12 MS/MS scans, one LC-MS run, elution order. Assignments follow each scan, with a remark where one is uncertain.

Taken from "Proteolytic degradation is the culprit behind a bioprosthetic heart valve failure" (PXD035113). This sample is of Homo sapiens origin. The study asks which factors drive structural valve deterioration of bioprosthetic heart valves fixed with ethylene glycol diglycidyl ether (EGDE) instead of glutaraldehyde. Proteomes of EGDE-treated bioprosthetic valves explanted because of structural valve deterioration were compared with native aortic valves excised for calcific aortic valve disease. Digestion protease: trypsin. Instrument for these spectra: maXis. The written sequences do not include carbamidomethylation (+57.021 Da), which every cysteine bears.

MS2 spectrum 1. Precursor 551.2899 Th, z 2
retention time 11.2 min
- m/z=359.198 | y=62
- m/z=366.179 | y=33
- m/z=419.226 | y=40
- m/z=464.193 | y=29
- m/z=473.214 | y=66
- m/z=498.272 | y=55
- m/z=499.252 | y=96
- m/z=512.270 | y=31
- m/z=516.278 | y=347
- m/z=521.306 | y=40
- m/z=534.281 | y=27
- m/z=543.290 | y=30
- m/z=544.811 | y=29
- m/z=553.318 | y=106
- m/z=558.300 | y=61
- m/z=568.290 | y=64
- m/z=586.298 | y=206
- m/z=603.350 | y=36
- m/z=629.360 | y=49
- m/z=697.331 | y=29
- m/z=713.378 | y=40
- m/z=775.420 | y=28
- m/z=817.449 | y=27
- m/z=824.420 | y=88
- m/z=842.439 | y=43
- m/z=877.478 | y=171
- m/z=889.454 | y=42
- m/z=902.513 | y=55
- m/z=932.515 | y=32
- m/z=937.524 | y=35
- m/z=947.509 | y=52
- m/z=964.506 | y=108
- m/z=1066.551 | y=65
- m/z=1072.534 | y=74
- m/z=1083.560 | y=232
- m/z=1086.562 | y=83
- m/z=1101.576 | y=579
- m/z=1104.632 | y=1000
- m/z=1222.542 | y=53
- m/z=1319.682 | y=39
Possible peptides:
1. HSTFIPGTNK [99%]
Bond coverage: 5 of 9
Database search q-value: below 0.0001
From protein: Apolipoprotein(a) (LPA, P08519)
Organism: Homo sapiens
Fragment matches:
y4	419.226
b4	473.214
y5-H2O	498.272
y5-NH3	499.252
y5	516.278
a5	558.300
b5-H2O	568.290
b5	586.298
y6	629.360
y8	877.478
y9	964.506

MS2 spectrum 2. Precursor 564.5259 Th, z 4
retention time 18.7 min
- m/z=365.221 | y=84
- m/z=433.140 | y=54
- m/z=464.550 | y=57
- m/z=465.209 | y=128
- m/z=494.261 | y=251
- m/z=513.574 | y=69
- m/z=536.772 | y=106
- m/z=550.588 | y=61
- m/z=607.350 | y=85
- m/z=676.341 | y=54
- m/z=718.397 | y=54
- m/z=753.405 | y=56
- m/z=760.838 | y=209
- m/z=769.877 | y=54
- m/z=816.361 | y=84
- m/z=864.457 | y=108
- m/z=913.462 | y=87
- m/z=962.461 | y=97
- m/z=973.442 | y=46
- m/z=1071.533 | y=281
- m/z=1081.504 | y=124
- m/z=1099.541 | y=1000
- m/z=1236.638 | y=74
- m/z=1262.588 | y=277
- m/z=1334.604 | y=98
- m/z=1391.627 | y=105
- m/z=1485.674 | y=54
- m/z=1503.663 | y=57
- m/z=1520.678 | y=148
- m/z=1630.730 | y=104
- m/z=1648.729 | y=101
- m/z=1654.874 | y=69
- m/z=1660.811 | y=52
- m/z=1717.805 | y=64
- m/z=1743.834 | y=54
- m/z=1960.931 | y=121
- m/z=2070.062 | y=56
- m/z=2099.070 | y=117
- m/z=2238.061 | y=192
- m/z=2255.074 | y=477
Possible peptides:
1. GEKNFRTEHYEEQIEAFK [90%]
Bond coverage: 8 of 17
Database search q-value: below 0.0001
From protein: Complement component C9 (C9, P02748)
Organism: Homo sapiens
Fragment matches:
y3	365.221
b11+++	464.550
y4	494.261
y5	607.350
b12++	760.838
b13-NH3++	816.361
y7	864.457
b8	962.461
a9	1071.533
b9-H2O	1081.504
b9	1099.541
b10	1262.588
b11	1391.627
b12-NH3	1503.663
b12	1520.678
b13-H2O	1630.730
b13	1648.729
b14-H2O	1743.834
precursor	2255.074

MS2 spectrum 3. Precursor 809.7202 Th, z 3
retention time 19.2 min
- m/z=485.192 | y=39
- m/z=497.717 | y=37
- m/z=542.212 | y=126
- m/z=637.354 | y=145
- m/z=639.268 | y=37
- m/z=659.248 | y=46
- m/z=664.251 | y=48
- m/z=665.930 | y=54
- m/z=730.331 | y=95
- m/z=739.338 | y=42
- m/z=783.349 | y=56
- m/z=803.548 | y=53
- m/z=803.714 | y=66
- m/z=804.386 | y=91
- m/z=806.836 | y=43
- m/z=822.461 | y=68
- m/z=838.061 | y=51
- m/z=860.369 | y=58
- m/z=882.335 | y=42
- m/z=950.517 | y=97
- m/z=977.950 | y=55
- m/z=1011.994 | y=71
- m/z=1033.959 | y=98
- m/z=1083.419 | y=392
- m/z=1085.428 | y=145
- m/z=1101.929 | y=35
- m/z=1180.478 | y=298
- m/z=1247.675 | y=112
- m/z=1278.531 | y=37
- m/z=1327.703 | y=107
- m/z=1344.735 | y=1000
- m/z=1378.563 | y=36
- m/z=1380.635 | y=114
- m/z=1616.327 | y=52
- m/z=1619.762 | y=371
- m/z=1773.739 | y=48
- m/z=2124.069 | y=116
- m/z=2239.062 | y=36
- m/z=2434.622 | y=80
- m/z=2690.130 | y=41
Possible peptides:
1. MEYASDASLDPEAPWPPAPRAR [60%]
Fragment matches:
precursor-H2O+++	803.714
y8	950.517
b10	1083.419
b11	1180.478
y11	1247.675
y12-NH3	1327.703
y12	1344.735

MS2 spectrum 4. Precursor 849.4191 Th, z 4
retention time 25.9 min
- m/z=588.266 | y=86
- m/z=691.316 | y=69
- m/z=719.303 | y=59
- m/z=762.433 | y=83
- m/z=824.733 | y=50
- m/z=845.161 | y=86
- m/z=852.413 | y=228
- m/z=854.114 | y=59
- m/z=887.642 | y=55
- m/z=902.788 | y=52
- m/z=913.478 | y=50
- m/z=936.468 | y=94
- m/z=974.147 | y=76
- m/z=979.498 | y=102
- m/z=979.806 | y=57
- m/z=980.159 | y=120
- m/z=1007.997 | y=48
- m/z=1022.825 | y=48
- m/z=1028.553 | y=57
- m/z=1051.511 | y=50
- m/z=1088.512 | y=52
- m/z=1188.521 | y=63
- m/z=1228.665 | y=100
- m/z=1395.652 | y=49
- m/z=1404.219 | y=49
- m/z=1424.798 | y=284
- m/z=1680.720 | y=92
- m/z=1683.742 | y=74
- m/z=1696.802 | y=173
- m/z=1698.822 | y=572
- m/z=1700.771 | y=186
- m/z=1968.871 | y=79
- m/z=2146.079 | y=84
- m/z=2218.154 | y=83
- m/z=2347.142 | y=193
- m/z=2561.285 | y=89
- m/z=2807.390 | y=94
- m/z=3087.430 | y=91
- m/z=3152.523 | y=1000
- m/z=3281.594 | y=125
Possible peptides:
1. LESEETM(+15.99)VLEAHDAQGDVPVTVTVHDFPGKK [90%]
Bond coverage: 11 of 30
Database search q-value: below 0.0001
From protein: Complement C3 (C3, P01024)
Organism: Homo sapiens
Fragment matches:
y14++	762.433
precursor-NH3++++	845.161
y25+++	902.788
y26+++	936.468
y27+++	979.498
y9	1028.553
y29+++	1051.511
y11	1228.665
y26++	1404.219
y13	1424.798
y21	2218.154
y22	2347.142
y26	2807.390
y29	3152.523
y30	3281.594

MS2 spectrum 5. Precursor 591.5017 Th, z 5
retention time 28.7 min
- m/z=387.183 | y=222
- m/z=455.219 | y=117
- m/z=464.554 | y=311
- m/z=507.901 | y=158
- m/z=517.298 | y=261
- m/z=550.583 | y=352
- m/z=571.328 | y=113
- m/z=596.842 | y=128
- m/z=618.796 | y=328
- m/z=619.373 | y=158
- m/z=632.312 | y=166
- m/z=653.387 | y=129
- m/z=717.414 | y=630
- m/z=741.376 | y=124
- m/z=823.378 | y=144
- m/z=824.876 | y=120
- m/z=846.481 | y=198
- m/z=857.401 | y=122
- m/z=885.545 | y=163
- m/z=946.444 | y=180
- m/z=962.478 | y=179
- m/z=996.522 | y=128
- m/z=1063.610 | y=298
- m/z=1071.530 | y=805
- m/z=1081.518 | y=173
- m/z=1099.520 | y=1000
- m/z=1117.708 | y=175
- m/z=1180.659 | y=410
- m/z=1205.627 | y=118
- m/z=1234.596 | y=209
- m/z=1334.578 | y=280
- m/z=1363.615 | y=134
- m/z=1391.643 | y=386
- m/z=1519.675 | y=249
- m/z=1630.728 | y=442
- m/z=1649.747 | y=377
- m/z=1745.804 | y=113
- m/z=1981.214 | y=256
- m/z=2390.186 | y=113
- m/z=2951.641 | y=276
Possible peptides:
1. GEKNFRTEHYEEQIEAFKSIIQEK [90%]
Bond coverage: 9 of 23
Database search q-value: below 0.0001
From protein: Complement component C9 (C9, P02748)
Organism: Homo sapiens
Fragment matches:
y3-NH3	387.183
b11+++	464.554
y4	517.298
y10++	596.842
y11++	653.387
y6	717.414
y18+++	741.376
b13++	824.876
b8	962.478
y16++	996.522
y9	1063.610
b9-H2O	1081.518
b9	1099.520
b11	1391.643
b13-H2O	1630.728

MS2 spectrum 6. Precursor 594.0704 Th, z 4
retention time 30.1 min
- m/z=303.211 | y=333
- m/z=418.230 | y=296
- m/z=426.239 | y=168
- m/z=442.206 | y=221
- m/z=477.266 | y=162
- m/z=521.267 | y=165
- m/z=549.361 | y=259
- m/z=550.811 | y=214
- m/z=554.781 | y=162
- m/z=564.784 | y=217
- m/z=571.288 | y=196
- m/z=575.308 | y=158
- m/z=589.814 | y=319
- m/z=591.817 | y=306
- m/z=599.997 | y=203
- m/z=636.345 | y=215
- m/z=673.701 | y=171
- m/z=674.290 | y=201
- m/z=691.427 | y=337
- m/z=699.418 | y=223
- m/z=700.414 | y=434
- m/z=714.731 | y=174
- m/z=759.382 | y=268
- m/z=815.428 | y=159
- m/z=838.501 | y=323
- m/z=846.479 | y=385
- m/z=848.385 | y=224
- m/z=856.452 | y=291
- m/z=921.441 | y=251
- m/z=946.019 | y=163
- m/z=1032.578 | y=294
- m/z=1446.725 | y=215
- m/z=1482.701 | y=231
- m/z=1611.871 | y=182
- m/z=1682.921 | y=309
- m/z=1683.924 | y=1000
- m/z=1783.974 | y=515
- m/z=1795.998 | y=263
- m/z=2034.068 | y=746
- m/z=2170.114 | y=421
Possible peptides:
1. GYTQQLAFRQPSSAFAAFVKR [90%]
Bond coverage: 7 of 20
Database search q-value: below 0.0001
From protein: Complement C3 (C3, P01024)
Organism: Homo sapiens
Fragment matches:
y2	303.211
y4	549.361
precursor-NH3++++	589.814
y6	691.427
b14-H2O++	759.382
y7	838.501
b13-H2O	1446.725
y14	1611.871
y15	1682.921
y16	1795.998
y18-H2O	2034.068

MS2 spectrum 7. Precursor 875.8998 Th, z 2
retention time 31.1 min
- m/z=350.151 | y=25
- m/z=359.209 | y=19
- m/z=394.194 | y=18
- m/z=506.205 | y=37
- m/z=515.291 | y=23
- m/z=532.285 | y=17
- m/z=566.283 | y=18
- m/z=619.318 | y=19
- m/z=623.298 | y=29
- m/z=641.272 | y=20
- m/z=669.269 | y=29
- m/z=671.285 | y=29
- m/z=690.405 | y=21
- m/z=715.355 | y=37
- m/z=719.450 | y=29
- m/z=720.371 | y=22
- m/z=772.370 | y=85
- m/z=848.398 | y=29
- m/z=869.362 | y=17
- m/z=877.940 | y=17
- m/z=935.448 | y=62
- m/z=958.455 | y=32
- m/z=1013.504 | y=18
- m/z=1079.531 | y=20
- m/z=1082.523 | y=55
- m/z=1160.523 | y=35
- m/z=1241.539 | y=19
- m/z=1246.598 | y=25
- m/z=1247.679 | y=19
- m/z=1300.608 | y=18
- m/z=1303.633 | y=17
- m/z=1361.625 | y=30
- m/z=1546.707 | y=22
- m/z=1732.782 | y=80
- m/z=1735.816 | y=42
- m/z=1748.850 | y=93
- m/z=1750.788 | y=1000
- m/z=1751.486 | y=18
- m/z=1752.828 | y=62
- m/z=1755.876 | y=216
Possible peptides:
1. GFWDYFSQTSGDKGR [90%]
Bond coverage: 6 of 14
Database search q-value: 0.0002
From protein: Apolipoprotein A-V (APOA5, Q6Q788)
Organism: Homo sapiens
Fragment matches:
b4	506.205
y5	532.285
y6	619.318
y11++	623.298
a5	641.272
b5	669.269
y7	720.371
y10	1082.523
y13	1546.707
precursor	1750.788

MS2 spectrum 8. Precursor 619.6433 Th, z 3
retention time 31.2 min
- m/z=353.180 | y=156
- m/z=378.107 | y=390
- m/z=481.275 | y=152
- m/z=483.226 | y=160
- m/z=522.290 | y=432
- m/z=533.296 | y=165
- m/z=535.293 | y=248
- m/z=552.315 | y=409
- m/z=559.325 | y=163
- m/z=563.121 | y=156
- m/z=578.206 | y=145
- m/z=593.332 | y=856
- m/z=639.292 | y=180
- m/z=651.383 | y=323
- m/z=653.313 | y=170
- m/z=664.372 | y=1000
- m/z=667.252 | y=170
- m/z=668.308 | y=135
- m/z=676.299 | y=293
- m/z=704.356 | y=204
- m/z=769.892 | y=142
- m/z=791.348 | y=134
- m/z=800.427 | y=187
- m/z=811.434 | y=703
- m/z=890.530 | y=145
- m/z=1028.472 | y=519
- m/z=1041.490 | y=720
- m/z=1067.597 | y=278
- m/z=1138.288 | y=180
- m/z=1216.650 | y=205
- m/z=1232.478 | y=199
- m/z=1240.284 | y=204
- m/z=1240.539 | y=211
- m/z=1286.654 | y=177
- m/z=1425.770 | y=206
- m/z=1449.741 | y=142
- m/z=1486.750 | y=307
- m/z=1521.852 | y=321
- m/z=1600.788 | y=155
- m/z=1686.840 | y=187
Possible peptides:
1. EQLKAVM(+15.99)DDFAAFVEK [90%]
Bond coverage: 6 of 15
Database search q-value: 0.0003
From protein: Albumin (ALB, P02768)
Organism: Homo sapiens
Fragment matches:
b3-H2O	353.180
b4-H2O	481.275
y4	522.290
b5-H2O	552.315
y5	593.332
b6-H2O	651.383
y6	664.372
b12++	668.308
y7	811.434
b9-H2O	1028.472
y9	1041.490
y13	1486.750

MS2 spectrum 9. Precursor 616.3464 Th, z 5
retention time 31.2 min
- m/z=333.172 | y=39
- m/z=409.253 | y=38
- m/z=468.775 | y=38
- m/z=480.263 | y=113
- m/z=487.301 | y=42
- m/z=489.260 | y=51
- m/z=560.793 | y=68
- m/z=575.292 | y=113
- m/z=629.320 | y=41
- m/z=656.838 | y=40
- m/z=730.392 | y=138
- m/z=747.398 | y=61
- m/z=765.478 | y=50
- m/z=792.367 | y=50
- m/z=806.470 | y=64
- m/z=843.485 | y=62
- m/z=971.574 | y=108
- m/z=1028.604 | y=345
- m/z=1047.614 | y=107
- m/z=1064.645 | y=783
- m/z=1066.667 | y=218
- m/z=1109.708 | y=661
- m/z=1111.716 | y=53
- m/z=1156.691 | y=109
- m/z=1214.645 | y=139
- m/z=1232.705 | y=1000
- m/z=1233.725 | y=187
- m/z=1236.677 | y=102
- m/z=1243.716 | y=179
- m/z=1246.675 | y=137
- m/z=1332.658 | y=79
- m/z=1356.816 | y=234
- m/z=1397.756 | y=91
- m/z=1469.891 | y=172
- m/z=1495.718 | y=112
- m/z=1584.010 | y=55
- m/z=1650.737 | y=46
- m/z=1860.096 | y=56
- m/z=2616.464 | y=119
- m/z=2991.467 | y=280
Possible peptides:
1. SPYIDKITHYNYLILSKGKIIHFGTR [90%]
Bond coverage: 12 of 25
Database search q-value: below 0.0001
From protein: Complement C5 (C5, P01031)
Organism: Homo sapiens
Fragment matches:
y4	480.263
y6	730.392
y7	843.485
y8	971.574
y9	1028.604
y10	1156.691
y11	1243.716
b11	1332.658
y12	1356.816
y13	1469.891
b12	1495.718
y16	1860.096

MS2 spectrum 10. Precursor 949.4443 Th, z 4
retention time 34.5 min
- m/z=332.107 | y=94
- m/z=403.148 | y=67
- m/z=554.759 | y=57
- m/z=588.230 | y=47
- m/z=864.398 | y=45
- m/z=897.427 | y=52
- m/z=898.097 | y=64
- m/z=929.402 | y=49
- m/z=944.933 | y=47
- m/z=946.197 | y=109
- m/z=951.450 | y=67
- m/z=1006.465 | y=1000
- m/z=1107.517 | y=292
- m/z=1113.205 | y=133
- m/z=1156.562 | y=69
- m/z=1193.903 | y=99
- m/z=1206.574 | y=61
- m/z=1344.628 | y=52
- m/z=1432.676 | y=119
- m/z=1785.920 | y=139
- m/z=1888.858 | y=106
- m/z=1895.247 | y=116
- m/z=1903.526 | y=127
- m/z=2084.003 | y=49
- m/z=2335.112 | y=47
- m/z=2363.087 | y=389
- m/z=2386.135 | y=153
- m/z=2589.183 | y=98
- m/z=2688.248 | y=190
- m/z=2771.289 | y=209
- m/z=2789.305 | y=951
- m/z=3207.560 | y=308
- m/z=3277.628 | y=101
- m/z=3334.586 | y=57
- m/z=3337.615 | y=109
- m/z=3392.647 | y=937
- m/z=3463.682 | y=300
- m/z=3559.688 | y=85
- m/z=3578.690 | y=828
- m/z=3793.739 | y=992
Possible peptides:
1. SEDAGGAEGETPHMLLRPHVFMPEVTPDMDYLPR [60%]
Fragment matches:
b3	332.107
b4	403.148
b7	588.230
precursor-H2O++++	944.933
y8	1006.465
y9	1107.517
y10	1206.574
b25++	1344.628
y12	1432.676
b22	2363.087
b24	2589.183
b25	2688.248
b26-H2O	2771.289
b26	2789.305
y27	3207.560
y30	3392.647
y31	3463.682
y32	3578.690

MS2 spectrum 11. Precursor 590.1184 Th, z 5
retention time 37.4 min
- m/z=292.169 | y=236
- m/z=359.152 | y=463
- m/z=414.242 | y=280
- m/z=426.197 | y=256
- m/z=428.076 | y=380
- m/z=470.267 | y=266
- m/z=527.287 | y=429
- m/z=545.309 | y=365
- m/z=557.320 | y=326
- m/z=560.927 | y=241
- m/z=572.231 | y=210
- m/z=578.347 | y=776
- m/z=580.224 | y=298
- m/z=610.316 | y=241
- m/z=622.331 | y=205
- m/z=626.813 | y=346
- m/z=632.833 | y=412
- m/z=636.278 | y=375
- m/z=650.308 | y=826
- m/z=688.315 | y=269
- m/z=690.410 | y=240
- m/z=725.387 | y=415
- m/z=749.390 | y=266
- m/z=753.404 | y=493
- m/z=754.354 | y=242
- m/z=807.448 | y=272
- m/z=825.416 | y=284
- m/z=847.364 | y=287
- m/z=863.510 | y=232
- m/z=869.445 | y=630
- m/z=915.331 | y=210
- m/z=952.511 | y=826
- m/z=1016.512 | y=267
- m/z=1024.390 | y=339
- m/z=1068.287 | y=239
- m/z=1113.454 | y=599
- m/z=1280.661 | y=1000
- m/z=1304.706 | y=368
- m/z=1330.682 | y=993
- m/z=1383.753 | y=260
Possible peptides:
1. YKATLLDIYKTGEAVAEKDSEITFIK [60%]
Fragment matches:
b2	292.169
y14+++	527.287
b6	690.410
y16++	869.445
y8	952.511
y11	1280.661
y25-NH3++	1383.753

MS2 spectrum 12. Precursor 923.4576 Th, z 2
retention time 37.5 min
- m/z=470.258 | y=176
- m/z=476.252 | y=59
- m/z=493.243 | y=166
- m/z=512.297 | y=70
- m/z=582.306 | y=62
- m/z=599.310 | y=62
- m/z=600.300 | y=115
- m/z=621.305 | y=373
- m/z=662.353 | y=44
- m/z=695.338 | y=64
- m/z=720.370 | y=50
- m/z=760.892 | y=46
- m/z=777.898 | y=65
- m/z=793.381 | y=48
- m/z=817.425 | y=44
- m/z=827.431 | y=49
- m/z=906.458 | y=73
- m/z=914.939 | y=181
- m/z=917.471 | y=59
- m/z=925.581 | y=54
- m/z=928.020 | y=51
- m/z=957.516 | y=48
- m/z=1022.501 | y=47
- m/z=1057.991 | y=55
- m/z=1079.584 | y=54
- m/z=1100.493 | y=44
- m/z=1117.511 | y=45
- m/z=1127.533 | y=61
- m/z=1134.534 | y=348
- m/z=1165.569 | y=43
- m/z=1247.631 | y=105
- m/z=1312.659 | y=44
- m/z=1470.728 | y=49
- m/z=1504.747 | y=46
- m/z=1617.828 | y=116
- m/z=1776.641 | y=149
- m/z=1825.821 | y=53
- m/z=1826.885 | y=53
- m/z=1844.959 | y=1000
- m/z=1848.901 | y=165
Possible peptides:
1. LDLQEINNWVQAQM(+15.99)K [90%]
Bond coverage: 9 of 14
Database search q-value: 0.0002
From protein: Pigment epithelium-derived factor (SERPINF1, P36955)
Organism: Homo sapiens
Fragment matches:
b4	470.258
y4	493.243
b5	599.310
y5	621.305
y6	720.370
y7	906.458
precursor-NH3++	914.939
y9-NH3	1117.511
y9	1134.534
y10	1247.631
y12	1504.747
y13	1617.828